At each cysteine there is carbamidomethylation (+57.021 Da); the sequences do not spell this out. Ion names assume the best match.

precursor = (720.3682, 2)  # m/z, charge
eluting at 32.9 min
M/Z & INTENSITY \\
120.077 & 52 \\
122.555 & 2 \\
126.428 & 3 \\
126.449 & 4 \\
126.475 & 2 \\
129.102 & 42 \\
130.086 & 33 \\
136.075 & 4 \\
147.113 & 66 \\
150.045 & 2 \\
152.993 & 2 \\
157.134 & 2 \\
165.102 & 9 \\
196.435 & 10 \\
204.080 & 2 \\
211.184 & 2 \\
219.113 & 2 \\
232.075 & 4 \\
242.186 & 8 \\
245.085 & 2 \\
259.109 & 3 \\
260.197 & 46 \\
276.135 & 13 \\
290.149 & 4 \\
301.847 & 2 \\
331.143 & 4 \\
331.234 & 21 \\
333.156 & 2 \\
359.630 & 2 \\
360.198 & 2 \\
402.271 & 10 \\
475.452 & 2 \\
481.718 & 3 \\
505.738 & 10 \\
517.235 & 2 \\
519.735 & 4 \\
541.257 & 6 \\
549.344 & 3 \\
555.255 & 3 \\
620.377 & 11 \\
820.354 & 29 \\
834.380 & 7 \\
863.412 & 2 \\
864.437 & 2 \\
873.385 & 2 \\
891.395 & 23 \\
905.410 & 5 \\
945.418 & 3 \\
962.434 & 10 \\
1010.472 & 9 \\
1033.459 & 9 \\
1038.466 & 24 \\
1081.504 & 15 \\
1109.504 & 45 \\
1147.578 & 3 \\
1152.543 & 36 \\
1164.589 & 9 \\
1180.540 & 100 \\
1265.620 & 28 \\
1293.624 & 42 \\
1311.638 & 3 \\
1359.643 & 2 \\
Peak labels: 147.113 y1, 260.197 y2, 331.234 y3, 402.271 y4, 549.344 y5, 620.377 y6, 276.135 b2, 333.156 b3, 820.354 b7, 891.395 b8, 1038.466 b9, 519.735 b9^2+, 1109.504 b10, 555.255 b10^2+, 1180.540 b11, 1293.624 b12, 129.102 y1-H2O, 130.086 y1-NH3, 242.186 y2-H2O, 1147.578 y11-NH3, 259.109 b2-NH3, 873.385 b8-H2O, 1010.472 a9, 1081.504 a10, 1152.543 a11, 1265.620 a12, 219.113 internal-AF, 290.149 internal-AFA
Putative IDs:
1. FQGSREDAFAALK (confidence 99%)
Modifications: none
Chemical formula: C64H98N18O20
Mass error: +1.0 ppm
Intensity explained: 77%
Bonds covered: 8 of 12
From protein: Superoxide dismutase (SMACR_03915, A0A8S9A464)
Residues: 232-244
Protein's organism: Sordaria macrospora
Precursor neutral mass: 1438.722 Da

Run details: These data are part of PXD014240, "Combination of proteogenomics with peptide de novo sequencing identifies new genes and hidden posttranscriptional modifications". Sample organism: Sordaria macrospora. Experimental condition: strain: R19027 (wild type); genotype: wild type; genome: PRJNA391581; material: mycelium; time: 7 days; medium: BMM liquid medium; method: trypsin digestion, pH 8. Protease used: trypsin.